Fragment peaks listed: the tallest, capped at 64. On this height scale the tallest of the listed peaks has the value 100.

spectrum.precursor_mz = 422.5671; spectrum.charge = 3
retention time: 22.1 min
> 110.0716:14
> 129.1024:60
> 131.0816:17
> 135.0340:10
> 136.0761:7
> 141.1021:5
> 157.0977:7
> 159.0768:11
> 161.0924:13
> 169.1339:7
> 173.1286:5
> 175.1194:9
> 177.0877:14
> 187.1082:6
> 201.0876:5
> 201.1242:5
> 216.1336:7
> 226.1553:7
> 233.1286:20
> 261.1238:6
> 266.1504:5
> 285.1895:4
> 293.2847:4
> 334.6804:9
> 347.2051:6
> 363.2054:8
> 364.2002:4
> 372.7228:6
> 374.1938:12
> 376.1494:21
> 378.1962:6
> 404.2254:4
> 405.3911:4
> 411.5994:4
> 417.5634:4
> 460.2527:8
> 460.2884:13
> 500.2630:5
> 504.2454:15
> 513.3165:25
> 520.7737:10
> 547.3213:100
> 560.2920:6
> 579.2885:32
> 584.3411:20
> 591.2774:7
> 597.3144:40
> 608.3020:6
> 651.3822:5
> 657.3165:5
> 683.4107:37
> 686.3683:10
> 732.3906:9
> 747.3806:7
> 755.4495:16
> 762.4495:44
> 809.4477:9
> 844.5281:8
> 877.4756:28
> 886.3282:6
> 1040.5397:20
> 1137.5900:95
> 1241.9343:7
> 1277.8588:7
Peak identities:
  347.2051 y3
  460.2884 y4
  547.3213 y5
  762.4495 y7
  877.4756 y8
  1040.5397 y9
  520.7737 y9++
  1137.5900 y10
  226.1553 b2
  504.2454 b4
  591.2774 b5
  460.2527 b8++
  372.7228 y7-H2O++
  560.2920 y10-H2O++
  376.1494 internal PYD
  136.0761 imm(Y)
Top candidate: KPYDSKSLRTA
Confidence: 99%
Modified residues: none | Molecular formula: C55H92N16O18 | Error: +1.5 ppm | Explained intensity: 42% | Species: Homo sapiens | Precursor neutral mass: 1264.679 Da | Order taken from the database: R9-A11

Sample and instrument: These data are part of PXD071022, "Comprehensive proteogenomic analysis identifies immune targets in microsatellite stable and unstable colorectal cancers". Sample source (organism): Homo sapiens. Experimental condition: material: primary tumor tissue (colon); clinical group: colorectal adenocarcinoma; extract: HLA class I peptides (W6/32 immunoprecipitation). Take into account that no protease digestion was applied to these peptides. Acquired on Orbitrap Ascend.